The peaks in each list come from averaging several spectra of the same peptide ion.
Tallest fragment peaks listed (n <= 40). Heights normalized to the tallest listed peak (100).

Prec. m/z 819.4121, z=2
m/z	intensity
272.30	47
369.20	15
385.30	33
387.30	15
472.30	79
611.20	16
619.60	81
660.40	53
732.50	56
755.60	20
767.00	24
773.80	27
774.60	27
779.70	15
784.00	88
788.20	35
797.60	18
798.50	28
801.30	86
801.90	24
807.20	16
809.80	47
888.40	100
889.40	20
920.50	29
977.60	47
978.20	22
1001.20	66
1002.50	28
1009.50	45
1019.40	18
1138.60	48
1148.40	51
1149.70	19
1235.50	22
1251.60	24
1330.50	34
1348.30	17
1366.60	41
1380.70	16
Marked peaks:
888.40 → b7-H2O
619.60 → y5
472.30 → y4
732.50 → y6
1138.60 → y9
272.30 → y2
1009.50 → y8
1366.60 → b11
385.30 → y3
1002.50 → b8-NH3
1251.60 → y10
1235.50 → b10-H2O
1149.70 → b9-NH3
1019.40 → b8
611.20 → b5-H2O
1380.70 → y11
387.30 → b3
369.20 → b3-H2O
Possible identities: {"EQELENYIFSLPR": "secure, 99%"}
Mods: none | Formula: C74H112N18O24 | Theoretical neutral mass: 1636.8097 Da | Explained intensity: 47% | Bonds covered: 9 of 12 | From protein: Probable catechol O-methyltransferase 2 (SPBPB21E7.04c, Q8NKC1) | Residues the ladder does not order: E1-Q2, N6-Y7, P12-R13

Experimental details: The sample under study is from Schizosaccharomyces pombe. Note that fragmentation was by CID. MS2 resolution: low (0.5 m/z tolerance).